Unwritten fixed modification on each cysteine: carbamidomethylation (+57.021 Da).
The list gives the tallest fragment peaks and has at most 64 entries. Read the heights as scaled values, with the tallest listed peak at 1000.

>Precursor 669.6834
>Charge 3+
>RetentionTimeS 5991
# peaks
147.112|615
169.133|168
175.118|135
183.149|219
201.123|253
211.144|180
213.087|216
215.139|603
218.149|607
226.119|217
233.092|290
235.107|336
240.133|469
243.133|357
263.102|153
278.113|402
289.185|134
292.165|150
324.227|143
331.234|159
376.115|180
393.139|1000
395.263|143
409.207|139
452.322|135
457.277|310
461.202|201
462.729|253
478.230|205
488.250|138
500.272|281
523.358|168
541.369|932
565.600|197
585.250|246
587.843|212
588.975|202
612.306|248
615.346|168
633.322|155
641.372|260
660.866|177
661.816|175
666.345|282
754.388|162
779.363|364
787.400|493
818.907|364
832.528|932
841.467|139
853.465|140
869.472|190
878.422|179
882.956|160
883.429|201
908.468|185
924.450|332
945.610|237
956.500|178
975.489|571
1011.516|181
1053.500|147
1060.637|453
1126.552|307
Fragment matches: 147.112: y1, 218.149: y2, 289.185: y3, 457.277: y5, 615.346: y7, 787.400: y9, 924.450: y10, 462.729: y10²⁺, 1053.500: y11, 633.322: y13²⁺, 754.388: y15²⁺, 818.907: y16²⁺, 882.956: y17²⁺, 588.975: y17³⁺, 243.133: b2, 500.272: b4, 841.467: b7, 201.123: y2-NH3, 215.139: a2, 240.133: internal APA
Putative peptide: LEKEIEVLEHGDSAPAAAK - 99%
Molecular formula: C87H143N23O31
Theoretical neutral mass: 2006.0320 Da
Backbone bonds with an ion: 13 of 18
Measured neutral mass: 2006.028 Da
Probably co-isolated: YNDIYKPLLAK, 2+, precursor 669.38. Ions: 278.113: b2, 331.234: y3, 393.139: b3, 541.369: y5, 832.528: y7, 945.610: y8, 1060.637: y9

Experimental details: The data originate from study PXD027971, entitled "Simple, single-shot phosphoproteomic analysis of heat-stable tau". The study's record names Macaca mulatta and Rattus norvegicus. Conditions of this sample: material: dorsolateral prefrontal cortex; time: 19.5 years of age; age group: aged, low tau phosphorylation; extract: heat-stable fraction, total lysate (unenriched). The digestion used trypsin. Run on Q Exactive.